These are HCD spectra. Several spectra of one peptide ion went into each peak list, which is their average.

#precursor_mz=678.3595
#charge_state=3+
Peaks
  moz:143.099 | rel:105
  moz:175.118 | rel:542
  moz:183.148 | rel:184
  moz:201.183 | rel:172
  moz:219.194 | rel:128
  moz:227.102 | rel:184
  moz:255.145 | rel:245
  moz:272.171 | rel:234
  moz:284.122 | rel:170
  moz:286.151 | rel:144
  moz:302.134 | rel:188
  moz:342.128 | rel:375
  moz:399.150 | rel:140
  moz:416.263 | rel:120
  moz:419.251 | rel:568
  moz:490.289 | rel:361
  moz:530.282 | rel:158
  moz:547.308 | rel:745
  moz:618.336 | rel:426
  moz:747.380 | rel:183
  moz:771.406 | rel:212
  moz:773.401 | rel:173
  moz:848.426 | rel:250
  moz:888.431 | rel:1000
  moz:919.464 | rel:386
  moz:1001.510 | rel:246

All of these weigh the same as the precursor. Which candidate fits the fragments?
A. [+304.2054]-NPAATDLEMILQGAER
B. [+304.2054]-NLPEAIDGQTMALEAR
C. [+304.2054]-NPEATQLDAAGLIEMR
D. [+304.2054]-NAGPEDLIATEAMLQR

Choose D, [+304.2054]-NAGPEDLIATEAMLQR.

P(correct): 99%
Fragment assignments: 888.431 (b6) | 547.308 (b3) | 419.251 (b1) | 175.118 (y1) | 618.336 (y5) | 919.464 (y8) | 342.128 (internal PED) | 490.289 (b2) | 848.426 (y7) | 1001.510 (b7) | 302.134 (internal ATE) | 227.102 (internal PE) | 747.380 (y6) | 773.401 (b5) | 284.122 (internal GPE) | 530.282 (b3-NH3) | 286.151 (y2-NH3) | 399.150 (internal GPED) | 416.263 (y3)